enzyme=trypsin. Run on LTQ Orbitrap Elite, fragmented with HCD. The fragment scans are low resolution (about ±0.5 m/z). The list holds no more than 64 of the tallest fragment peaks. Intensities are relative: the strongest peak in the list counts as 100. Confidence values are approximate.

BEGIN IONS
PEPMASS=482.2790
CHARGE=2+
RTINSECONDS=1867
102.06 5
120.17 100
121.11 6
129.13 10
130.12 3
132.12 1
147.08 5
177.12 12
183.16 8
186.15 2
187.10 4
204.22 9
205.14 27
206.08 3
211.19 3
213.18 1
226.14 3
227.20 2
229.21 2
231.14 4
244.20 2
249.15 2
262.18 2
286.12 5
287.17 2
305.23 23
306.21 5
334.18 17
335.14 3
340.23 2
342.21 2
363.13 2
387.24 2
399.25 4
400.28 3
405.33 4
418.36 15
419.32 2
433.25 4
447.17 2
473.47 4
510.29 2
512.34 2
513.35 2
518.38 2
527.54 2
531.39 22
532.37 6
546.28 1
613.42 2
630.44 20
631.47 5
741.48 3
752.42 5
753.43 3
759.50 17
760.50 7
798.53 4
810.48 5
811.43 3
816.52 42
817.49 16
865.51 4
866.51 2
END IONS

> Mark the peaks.
129.13 → y1-18
147.08 → y1
177.12 → a2
186.15 → y2-18
204.22 → y2
205.14 → b2
305.23 → y3
334.18 → b3
418.36 → y4
419.32 → y4 isotope
433.25 → b4
531.39 → y5
532.37 → y5 isotope
546.28 → b5
630.44 → y6
741.48 → y7-18
759.50 → y7
760.50 → b7
798.53 → y8-18
816.52 → y8
817.49 → b8

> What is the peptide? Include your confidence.
FGEVLLTGK
How sure: 0.99
Competing matches: nothing close

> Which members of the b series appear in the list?
b2, b3, b4, b5, b7 and b8.

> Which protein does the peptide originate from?
Carbohydrate-binding family 9 (Ccel_3463, B8I288, Ruminiclostridium cellulolyticum), residues 320 to 328.